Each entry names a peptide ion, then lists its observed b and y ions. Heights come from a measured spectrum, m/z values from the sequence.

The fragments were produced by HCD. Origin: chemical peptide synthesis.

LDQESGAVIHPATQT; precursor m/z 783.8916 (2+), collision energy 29
120.066 (rel. int. 5) = y1
229.118 (rel. int. 43) = b2
248.124 (rel. int. 15) = y2
349.172 (rel. int. 13) = y3
357.177 (rel. int. 70) = b3
420.209 (rel. int. 2) = y4
486.219 (rel. int. 28) = b4
517.262 (rel. int. 100) = y5
573.251 (rel. int. 9) = b5
609.809 (rel. int. 1) = b12^2+
630.273 (rel. int. 2) = b6
654.321 (rel. int. 46) = y6
660.333 (rel. int. 1) = b13^2+
669.836 (rel. int. 6) = y13^2+
701.310 (rel. int. 10) = b7
724.362 (rel. int. 2) = b14^2+
727.350 (rel. int. 1) = y14^2+
767.405 (rel. int. 28) = y7
800.378 (rel. int. 8) = b8
866.473 (rel. int. 31) = y8
913.463 (rel. int. 4) = b9
937.510 (rel. int. 15) = y9
994.532 (rel. int. 43) = y10
1050.521 (rel. int. 8) = b10
1081.564 (rel. int. 67) = y11
1147.574 (rel. int. 1) = b11
1210.606 (rel. int. 29) = y12
1218.611 (rel. int. 4) = b12
1319.659 (rel. int. 3) = b13
1338.665 (rel. int. 2) = y13
1453.692 (rel. int. 5) = y14

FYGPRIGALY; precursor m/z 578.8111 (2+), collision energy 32
182.081 (rel. int. 39) = y1
295.165 (rel. int. 9) = y2
311.139 (rel. int. 7) = b2
368.160 (rel. int. 2) = b3
621.314 (rel. int. 2) = b5
692.409 (rel. int. 1) = y6
734.398 (rel. int. 2) = b6
789.462 (rel. int. 14) = y7
791.420 (rel. int. 4) = b7
846.483 (rel. int. 100) = y8
862.457 (rel. int. 46) = b8
975.541 (rel. int. 34) = b9
1009.547 (rel. int. 20) = y9

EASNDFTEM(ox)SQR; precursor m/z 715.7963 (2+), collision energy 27
175.119 (rel. int. 27) = y1
201.087 (rel. int. 21) = b2
288.119 (rel. int. 10) = b3
303.178 (rel. int. 10) = y2
384.171 (rel. int. 1) = y6^2+
390.210 (rel. int. 32) = y3
402.162 (rel. int. 6) = b4
457.705 (rel. int. 3) = y7^2+
515.219 (rel. int. 4) = y8^2+
517.189 (rel. int. 9) = b5
537.245 (rel. int. 32) = y4
572.240 (rel. int. 10) = y9^2+
615.756 (rel. int. 34) = y10^2+
651.275 (rel. int. 6) = y11^2+
664.257 (rel. int. 5) = b6
666.288 (rel. int. 62) = y5
765.305 (rel. int. 2) = b7
767.335 (rel. int. 100) = y6
894.348 (rel. int. 2) = b8
914.404 (rel. int. 53) = y7
1029.431 (rel. int. 57) = y8
1041.383 (rel. int. 1) = b9
1128.415 (rel. int. 1) = b10
1143.474 (rel. int. 23) = y9
1230.505 (rel. int. 33) = y10

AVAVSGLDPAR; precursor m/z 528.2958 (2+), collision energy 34
171.113 (rel. int. 65) = b2
175.119 (rel. int. 8) = y1
242.150 (rel. int. 60) = b3
246.156 (rel. int. 1) = y2
314.674 (rel. int. 1) = y6^2+
341.218 (rel. int. 4) = b4
343.209 (rel. int. 98) = y3
358.190 (rel. int. 1) = y7^2+
407.725 (rel. int. 1) = y8^2+
428.250 (rel. int. 2) = b5
458.236 (rel. int. 8) = y4
485.272 (rel. int. 1) = b6
571.320 (rel. int. 5) = y5
628.341 (rel. int. 28) = y6
715.373 (rel. int. 100) = y7
814.442 (rel. int. 25) = y8
885.479 (rel. int. 44) = y9
984.547 (rel. int. 1) = y10

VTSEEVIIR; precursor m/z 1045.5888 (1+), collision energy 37
175.119 (rel. int. 100) = y1
201.123 (rel. int. 20) = b2
288.203 (rel. int. 23) = y2
401.287 (rel. int. 12) = y3
417.198 (rel. int. 21) = b4
500.355 (rel. int. 45) = y4
546.241 (rel. int. 84) = b5
629.398 (rel. int. 37) = y5
645.309 (rel. int. 29) = b6

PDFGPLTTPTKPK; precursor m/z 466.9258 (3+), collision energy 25
147.113 (rel. int. 3) = y1
213.087 (rel. int. 11) = b2
244.166 (rel. int. 8) = y2
285.684 (rel. int. 43) = y5^2+
336.208 (rel. int. 14) = y6^2+
360.155 (rel. int. 3) = b3
372.261 (rel. int. 2) = y3
386.732 (rel. int. 4) = y7^2+
417.177 (rel. int. 13) = b4
473.308 (rel. int. 6) = y4
491.800 (rel. int. 4) = y9^2+
514.230 (rel. int. 15) = b5
520.311 (rel. int. 4) = y10^2+
570.361 (rel. int. 100) = y5
593.845 (rel. int. 7) = y11^2+
627.314 (rel. int. 21) = b6
651.359 (rel. int. 12) = y12^2+
671.409 (rel. int. 20) = y6
728.361 (rel. int. 11) = b7
772.456 (rel. int. 12) = y7
829.409 (rel. int. 2) = b8

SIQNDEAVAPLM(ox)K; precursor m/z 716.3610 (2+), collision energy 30
147.113 (rel. int. 24) = y1
201.123 (rel. int. 28) = b2
294.148 (rel. int. 19) = y2
329.182 (rel. int. 15) = b3
504.285 (rel. int. 100) = y4
575.322 (rel. int. 66) = y5
616.303 (rel. int. 8) = y11^2+
674.391 (rel. int. 21) = y6
745.428 (rel. int. 20) = y7
874.470 (rel. int. 16) = y8
989.497 (rel. int. 14) = y9
1103.540 (rel. int. 22) = y10
1231.599 (rel. int. 12) = y11

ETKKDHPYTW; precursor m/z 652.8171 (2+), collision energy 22
306.145 (rel. int. 40) = y2
500.248 (rel. int. 34) = b8^2+
550.772 (rel. int. 100) = b9^2+
566.261 (rel. int. 41) = y4
588.296 (rel. int. 53) = y9^2+
739.373 (rel. int. 35) = b6
999.489 (rel. int. 26) = b8

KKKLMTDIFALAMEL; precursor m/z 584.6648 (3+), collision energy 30
129.102 (rel. int. 14) = b2^2+
132.102 (rel. int. 42) = y1
257.197 (rel. int. 2) = b2
261.145 (rel. int. 6) = y2
392.185 (rel. int. 3) = y3
423.249 (rel. int. 2) = b7^2+
553.326 (rel. int. 3) = b9^2+
588.844 (rel. int. 31) = b10^2+
645.386 (rel. int. 42) = b11^2+
680.905 (rel. int. 100) = b12^2+
730.464 (rel. int. 2) = b6
746.425 (rel. int. 28) = b13^2+
810.946 (rel. int. 12) = b14^2+
958.575 (rel. int. 5) = b8
1176.681 (rel. int. 6) = b10
1360.802 (rel. int. 3) = b12

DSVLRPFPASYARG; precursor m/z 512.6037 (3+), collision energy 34
203.066 (rel. int. 17) = b2
232.140 (rel. int. 1) = y2
233.624 (rel. int. 1) = y4^2+
302.135 (rel. int. 5) = b3
303.178 (rel. int. 11) = y3
334.690 (rel. int. 6) = b6^2+
361.185 (rel. int. 21) = y7^2+
408.224 (rel. int. 5) = b7^2+
415.219 (rel. int. 1) = b4
456.751 (rel. int. 5) = b8^2+
466.241 (rel. int. 16) = y4
483.246 (rel. int. 1) = y9^2+
553.273 (rel. int. 73) = y5
561.296 (rel. int. 20) = y10^2+
571.320 (rel. int. 16) = b5
617.838 (rel. int. 100) = y11^2+
624.310 (rel. int. 48) = y6
667.372 (rel. int. 71) = y12^2+
668.373 (rel. int. 15) = b6
710.888 (rel. int. 7) = y13^2+
721.363 (rel. int. 36) = y7
815.441 (rel. int. 39) = b7
868.431 (rel. int. 2) = y8
965.484 (rel. int. 15) = y9
983.531 (rel. int. 2) = b9
1070.563 (rel. int. 1) = b10

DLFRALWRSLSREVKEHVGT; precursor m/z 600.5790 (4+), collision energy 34
120.066 (rel. int. 29) = y1
177.087 (rel. int. 22) = y2
229.118 (rel. int. 16) = b2
276.155 (rel. int. 10) = y3
300.159 (rel. int. 1) = y8^3+
302.166 (rel. int. 2) = b5^2+
376.187 (rel. int. 1) = b3
385.214 (rel. int. 2) = y7^2+
413.214 (rel. int. 3) = y4
501.284 (rel. int. 12) = b12^3+
529.798 (rel. int. 8) = b8^2+
532.288 (rel. int. 52) = b4
544.299 (rel. int. 8) = b13^3+
561.969 (rel. int. 1) = y14^3+
573.314 (rel. int. 2) = b9^2+
577.321 (rel. int. 3) = b14^3+
603.325 (rel. int. 2) = b5
620.020 (rel. int. 7) = b15^3+
623.343 (rel. int. 4) = y16^3+
629.856 (rel. int. 1) = b10^2+
663.034 (rel. int. 9) = b16^3+
671.360 (rel. int. 5) = y12^2+
673.372 (rel. int. 1) = b11^2+
708.720 (rel. int. 100) = b17^3+
716.409 (rel. int. 3) = b6
741.743 (rel. int. 22) = b18^3+
760.750 (rel. int. 8) = b19^3+

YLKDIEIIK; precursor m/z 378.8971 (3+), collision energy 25
130.602 (rel. int. 1) = y2^2+
147.113 (rel. int. 82) = y1
187.144 (rel. int. 8) = y3^2+
251.665 (rel. int. 1) = y4^2+
260.197 (rel. int. 63) = y2
260.642 (rel. int. 7) = b4^2+
277.155 (rel. int. 13) = b2
308.207 (rel. int. 2) = y5^2+
317.184 (rel. int. 2) = b5^2+
373.281 (rel. int. 62) = y3
381.705 (rel. int. 8) = b6^2+
405.250 (rel. int. 3) = b3
429.768 (rel. int. 92) = y7^2+
438.247 (rel. int. 1) = b7^2+
486.310 (rel. int. 100) = y8^2+
502.324 (rel. int. 45) = y4
520.277 (rel. int. 42) = b4
615.408 (rel. int. 16) = y5
633.361 (rel. int. 27) = b5
730.435 (rel. int. 86) = y6
762.403 (rel. int. 21) = b6
858.529 (rel. int. 11) = y7
875.487 (rel. int. 5) = b7

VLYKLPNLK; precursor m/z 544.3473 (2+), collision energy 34
147.113 (rel. int. 49) = y1
213.160 (rel. int. 43) = b2
260.197 (rel. int. 21) = y2
356.739 (rel. int. 9) = y6^2+
374.240 (rel. int. 10) = y3
376.223 (rel. int. 3) = b3
438.271 (rel. int. 33) = y7^2+
471.293 (rel. int. 100) = y4
471.295 (rel. int. 100) = b8^2+
494.813 (rel. int. 18) = y8^2+
584.377 (rel. int. 61) = y5
617.402 (rel. int. 8) = b5
712.472 (rel. int. 44) = y6
875.535 (rel. int. 75) = y7
988.619 (rel. int. 11) = y8

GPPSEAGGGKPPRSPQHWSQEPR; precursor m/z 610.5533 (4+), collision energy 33
155.081 (rel. int. 37) = b2
175.119 (rel. int. 6) = y1
252.134 (rel. int. 5) = b3
272.172 (rel. int. 29) = y2
339.166 (rel. int. 2) = b4
470.225 (rel. int. 3) = y7^2+
529.273 (rel. int. 6) = y4
534.255 (rel. int. 3) = y8^2+
534.603 (rel. int. 1) = y13^3+
596.308 (rel. int. 9) = y15^3+
615.315 (rel. int. 2) = y16^3+
616.305 (rel. int. 8) = y5
634.322 (rel. int. 8) = y17^3+
658.001 (rel. int. 16) = y18^3+
701.016 (rel. int. 9) = y19^3+
704.347 (rel. int. 4) = y11^2+
730.026 (rel. int. 24) = y20^3+
752.874 (rel. int. 3) = y12^2+
762.377 (rel. int. 100) = y21^3+
801.400 (rel. int. 41) = y13^2+
802.384 (rel. int. 21) = y6
819.411 (rel. int. 2) = b17^2+
865.448 (rel. int. 3) = y14^2+
893.958 (rel. int. 6) = y15^2+
922.469 (rel. int. 8) = y16^2+
950.980 (rel. int. 18) = y17^2+
986.498 (rel. int. 11) = y18^2+
1051.020 (rel. int. 6) = y19^2+
1094.536 (rel. int. 8) = y20^2+